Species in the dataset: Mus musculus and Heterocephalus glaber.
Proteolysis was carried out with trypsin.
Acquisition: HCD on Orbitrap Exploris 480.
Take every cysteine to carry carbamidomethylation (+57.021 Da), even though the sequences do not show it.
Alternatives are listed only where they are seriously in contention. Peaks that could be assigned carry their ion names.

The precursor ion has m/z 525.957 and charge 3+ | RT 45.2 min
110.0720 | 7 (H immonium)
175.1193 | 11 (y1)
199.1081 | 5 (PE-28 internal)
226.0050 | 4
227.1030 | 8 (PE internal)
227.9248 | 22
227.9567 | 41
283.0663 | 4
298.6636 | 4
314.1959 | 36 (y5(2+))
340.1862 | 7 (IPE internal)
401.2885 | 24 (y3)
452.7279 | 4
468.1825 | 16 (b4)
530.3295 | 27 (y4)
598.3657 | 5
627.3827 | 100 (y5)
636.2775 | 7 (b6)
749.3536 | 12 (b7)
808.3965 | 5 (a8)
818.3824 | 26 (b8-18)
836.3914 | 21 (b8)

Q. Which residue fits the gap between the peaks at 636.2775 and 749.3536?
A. Taking the difference yields 113.0761, in agreement with leucine or isoleucine (L/I), residue mass 113.0841.

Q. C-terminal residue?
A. R, that is, arginine.

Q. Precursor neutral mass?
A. 1574.849 Da, found by subtracting 1.00728 from the m/z and multiplying the difference by 3.

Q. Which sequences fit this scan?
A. NDTHPALSIPELIR
Estimated probability: 0.99
Other possibilities: none in contention

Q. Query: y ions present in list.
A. y1, y3, y4 and y5.